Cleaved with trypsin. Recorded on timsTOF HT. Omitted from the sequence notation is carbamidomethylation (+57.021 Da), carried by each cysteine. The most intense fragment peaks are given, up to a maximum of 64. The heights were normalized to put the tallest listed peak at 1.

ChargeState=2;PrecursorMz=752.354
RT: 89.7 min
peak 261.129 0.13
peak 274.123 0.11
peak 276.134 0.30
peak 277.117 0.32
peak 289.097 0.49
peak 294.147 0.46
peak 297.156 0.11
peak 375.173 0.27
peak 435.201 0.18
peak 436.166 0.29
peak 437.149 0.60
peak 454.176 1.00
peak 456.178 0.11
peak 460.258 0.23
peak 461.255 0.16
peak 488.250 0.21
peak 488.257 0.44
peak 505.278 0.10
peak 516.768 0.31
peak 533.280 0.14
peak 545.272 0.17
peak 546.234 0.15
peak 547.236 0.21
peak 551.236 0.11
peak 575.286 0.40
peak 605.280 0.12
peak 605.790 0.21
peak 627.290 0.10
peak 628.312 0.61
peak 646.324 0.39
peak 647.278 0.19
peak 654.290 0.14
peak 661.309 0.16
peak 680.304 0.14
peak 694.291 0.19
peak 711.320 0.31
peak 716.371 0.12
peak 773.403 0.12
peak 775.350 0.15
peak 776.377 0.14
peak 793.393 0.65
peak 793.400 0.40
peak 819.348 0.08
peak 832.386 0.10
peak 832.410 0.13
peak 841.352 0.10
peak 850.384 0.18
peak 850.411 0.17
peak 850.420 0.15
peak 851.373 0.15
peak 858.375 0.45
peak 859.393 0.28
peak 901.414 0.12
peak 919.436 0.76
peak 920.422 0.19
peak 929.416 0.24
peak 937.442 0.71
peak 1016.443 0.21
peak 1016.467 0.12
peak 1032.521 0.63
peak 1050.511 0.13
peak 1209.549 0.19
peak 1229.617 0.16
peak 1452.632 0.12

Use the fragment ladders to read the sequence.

The precursor has m/z 752.354 and charge 2+, which gives a neutral mass of 1502.693 Da.

y ladder, read from the C-terminal end, beginning with water plus a proton (19.018):
y2 294.147: +275.129 = a gap that may be F + Q, or K + M(+15.99) (this step gives no order)
y3 454.176: +160.029 = C(+57.02)
y5 654.290: +200.114 = a gap that may be L/I + S, or T + V (this step gives no order)
y6 711.320: +57.030 = G
y7 858.375: +147.055 = F
y8 929.416: +71.041 = A
y9 1016.443: +87.027 = S
Last y -> MH+ (whole peptide): 487.26 = an unresolved gap

Here is the b series, read from the N-terminus and starting from a proton (1.007):
b2 261.129: +260.122 = a gap that may be L/I + M(+15.99), or P + Y (this step gives no order)
b3 375.173: +114.044 = N
b4 488.257: +113.084 = L/I
b5 575.286: +87.029 = S
b6 646.324: +71.038 = A
b7 793.393: +147.069 = F
b8 850.411: +57.018 = G
b9 937.442: +87.031 = S
b10 1050.511: +113.069 = L/I
From the end of the b ladder to the whole peptide (MH+, less water): 435.18 = an unresolved gap

Result: [260.122 Da]NLSAFGSLC[275.129 Da], incomplete where a mass is shown. I and L are not distinguished.

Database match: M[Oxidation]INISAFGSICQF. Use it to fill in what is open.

- M[Oxidation]I: calculated 260.119, observed 260.122
- QF: calculated 275.127, observed 275.129
Calculated mass 1502.690 Da; observed 1502.693 Da.

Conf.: near certain
Fragment matches:
b2	261.129
internal-IC	274.123
y2-H2O	276.134
y2-NH3	277.117
internal-CQ	289.097
y2	294.147
b3	375.173
y3-H2O	436.166
y3-NH3	437.149
y3	454.176
a4	460.258
b4	488.257
b5	575.286
b6-H2O	628.312
b6	646.324
y5	654.290
y6-NH3	694.291
y6	711.320
b7-NH3	776.377
b7	793.393
b8-H2O	832.410
y7-NH3	841.352
b8	850.411
y7	858.375
b9-H2O	919.436
b9-NH3	920.422
y8	929.416
b9	937.442
y9	1016.443
b10-H2O	1032.521
b10	1050.511